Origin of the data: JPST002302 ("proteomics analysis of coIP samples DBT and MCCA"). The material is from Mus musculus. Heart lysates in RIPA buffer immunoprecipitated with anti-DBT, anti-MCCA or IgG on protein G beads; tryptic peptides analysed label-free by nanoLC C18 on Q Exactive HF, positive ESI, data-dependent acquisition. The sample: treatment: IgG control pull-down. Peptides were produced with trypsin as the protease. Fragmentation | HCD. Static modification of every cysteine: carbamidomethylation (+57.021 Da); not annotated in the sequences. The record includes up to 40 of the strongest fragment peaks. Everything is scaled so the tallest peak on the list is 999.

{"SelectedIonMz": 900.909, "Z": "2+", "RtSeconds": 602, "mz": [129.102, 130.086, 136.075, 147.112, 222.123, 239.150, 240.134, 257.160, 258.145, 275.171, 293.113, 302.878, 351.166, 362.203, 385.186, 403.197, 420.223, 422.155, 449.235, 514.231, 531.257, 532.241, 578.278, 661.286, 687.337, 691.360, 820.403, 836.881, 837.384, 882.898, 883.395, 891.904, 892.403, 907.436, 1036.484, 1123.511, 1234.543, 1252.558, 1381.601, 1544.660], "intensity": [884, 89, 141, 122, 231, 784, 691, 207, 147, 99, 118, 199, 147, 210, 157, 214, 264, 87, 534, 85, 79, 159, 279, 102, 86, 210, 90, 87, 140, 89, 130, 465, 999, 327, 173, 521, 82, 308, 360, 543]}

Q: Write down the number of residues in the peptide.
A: The peptide has 15 residues.

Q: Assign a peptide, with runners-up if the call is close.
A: QKYEESQ(deam)SELESSQK
Confidence in the match: 99%

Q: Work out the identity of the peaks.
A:
mz,ion
129.102,y1-H2O+
130.086,y1-NH3+
136.075,Y immonium
147.112,y1+
239.150,b2-H2O+
240.134,b2-NH3+
257.160,b2+
258.145,y2-NH3+
275.171,y2+
293.113,int(YE)
362.203,y3+
403.197,b3-NH3+
420.223,b3+
422.155,int(YEE)
449.235,y4+
531.257,b4-H2O+
532.241,b4-NH3+
578.278,y5+
661.286,b5-NH3+
691.360,y6+
820.403,y7+
836.881,y14++
837.384,y14++ M+1
891.904,p-H2O++
892.403,p-NH3++
907.436,y8+
1036.484,y9+
1123.511,y10+
1234.543,y11-H2O+
1252.558,y11+
1381.601,y12+
1544.660,y13+